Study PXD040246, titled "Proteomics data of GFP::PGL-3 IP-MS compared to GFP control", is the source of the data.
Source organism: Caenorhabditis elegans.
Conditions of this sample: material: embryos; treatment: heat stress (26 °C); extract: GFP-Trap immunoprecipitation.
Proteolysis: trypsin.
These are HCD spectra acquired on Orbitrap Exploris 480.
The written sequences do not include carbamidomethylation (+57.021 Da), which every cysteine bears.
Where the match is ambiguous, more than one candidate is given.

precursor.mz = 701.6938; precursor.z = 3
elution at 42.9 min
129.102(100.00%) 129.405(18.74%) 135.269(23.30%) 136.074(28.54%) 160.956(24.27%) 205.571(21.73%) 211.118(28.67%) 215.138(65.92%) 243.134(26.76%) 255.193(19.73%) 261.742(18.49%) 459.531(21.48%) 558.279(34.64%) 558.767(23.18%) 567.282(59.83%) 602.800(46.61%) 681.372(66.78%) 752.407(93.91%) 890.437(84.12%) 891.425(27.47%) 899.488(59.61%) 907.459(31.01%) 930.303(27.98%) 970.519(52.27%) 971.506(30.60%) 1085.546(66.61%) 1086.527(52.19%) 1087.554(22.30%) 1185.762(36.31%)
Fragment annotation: 136.074 imm. Y, 211.118 b2-NH3, 558.279 b10-H2O²⁺, 558.767 b10-NH3²⁺, 567.282 b10²⁺, 602.800 b11²⁺, 681.372 y5, 752.407 y6, 890.437 b8, 899.488 y7, 970.519 y8, 1085.546 y9
Sequence: ARPATYTEKDAFAMVYLR
Posterior probability: 0.90
Other contenders: n/a
PTMs: none
Theoretical neutral mass: 2102.0619 Da
Mass error: -1.1 ppm
Bond coverage: 6 of 17
Protein match: Vitellogenin-2 (vit-2, P05690)
Residues: 758-775
Precursor neutral mass: 2102.060 Da
Order taken from the database: A1-E8, M14-R18